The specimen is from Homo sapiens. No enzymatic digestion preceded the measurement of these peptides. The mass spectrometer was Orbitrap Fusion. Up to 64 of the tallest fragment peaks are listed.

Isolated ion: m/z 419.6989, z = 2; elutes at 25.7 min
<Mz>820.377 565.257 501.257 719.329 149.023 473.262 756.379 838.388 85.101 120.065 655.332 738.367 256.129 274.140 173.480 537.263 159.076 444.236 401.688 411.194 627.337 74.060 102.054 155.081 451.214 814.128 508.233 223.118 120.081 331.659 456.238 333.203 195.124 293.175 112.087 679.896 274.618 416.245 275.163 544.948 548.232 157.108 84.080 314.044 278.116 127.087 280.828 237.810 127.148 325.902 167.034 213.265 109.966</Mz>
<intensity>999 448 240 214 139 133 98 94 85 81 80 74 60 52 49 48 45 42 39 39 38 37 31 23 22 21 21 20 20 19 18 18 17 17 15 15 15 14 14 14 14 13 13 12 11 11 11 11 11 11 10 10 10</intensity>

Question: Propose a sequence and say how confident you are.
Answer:
1. RM(ox)FGGPGT - high, 98%

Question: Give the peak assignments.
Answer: 74.060 (imm T); 102.054 (y1-18); 112.087 (imm R-17); 120.065 (y1); 120.081 (imm F); 159.076 (y2-18); 256.129 (y3-18); 274.140 (y3); 274.618 (b5-17^2); 331.659 (b6^2); 444.236 (b4-64); 451.214 (b3); 501.257 (b5-64); 508.233 (b4); 537.263 (a5); 548.232 (b5-17); 565.257 (b5); 655.332 (b7-64); 719.329 (b7); 838.388 (prec)

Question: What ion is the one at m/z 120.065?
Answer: The identity of the m/z 120.065 peak is y1: the last residue (T), charge 1+.

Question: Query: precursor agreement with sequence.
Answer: The computed m/z is 419.6974; the error is therefore +3.5 ppm.

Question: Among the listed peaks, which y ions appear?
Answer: y1 and y3.